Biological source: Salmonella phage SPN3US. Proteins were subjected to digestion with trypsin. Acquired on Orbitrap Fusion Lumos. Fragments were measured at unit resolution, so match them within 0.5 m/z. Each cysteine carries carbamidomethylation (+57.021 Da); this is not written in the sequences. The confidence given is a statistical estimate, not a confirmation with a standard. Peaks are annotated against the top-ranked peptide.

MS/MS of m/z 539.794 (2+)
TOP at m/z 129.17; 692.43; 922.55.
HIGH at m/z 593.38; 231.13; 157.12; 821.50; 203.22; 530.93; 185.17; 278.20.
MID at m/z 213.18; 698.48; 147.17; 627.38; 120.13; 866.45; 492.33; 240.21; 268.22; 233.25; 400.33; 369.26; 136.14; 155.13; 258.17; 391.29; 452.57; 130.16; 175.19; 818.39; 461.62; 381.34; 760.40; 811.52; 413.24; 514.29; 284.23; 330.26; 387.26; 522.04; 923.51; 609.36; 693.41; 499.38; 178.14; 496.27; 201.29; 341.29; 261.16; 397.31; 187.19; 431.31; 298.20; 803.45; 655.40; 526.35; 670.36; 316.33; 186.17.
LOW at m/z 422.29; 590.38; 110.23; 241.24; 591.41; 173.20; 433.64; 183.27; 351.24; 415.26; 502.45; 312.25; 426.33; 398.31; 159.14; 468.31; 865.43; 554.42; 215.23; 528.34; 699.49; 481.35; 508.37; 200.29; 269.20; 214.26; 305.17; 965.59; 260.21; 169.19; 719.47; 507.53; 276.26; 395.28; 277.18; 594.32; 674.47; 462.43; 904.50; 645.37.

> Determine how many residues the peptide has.
Length: 10 residues.

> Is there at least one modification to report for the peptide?
None.

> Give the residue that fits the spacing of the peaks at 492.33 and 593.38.
The gap equals 101.05 and corresponds to threonine (T), which has a residue mass of 101.05.

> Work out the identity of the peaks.
129.17 (a2), 147.17 (y1), 157.12 (b2), 240.21 (b3-H2O), 258.17 (b3), 260.21 (y2-H2O), 261.16 (y2-NH3), 278.20 (y2), 369.26 (b4-H2O), 387.26 (b4), 391.29 (y3), 468.31 (b5-H2O), 492.33 (y4), 530.93 (p-H2O++), 593.38 (y5), 594.32 (y5 isotope), 670.36 (b7-H2O), 674.47 (y6-H2O), 692.43 (y6), 693.41 (y6 isotope), 803.45 (y7-H2O), 821.50 (y7), 922.55 (y8), 923.51 (y8 isotope)

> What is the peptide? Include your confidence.
GVTEVTTIMK
Conf.: secure, 99%
Competing matches: nothing close

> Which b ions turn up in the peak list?
b2, b3 and b4.

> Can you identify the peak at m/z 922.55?
m/z: 922.55 | Ion: y8 | Description: the last 8 residues (TEVTTIMK), charge 1+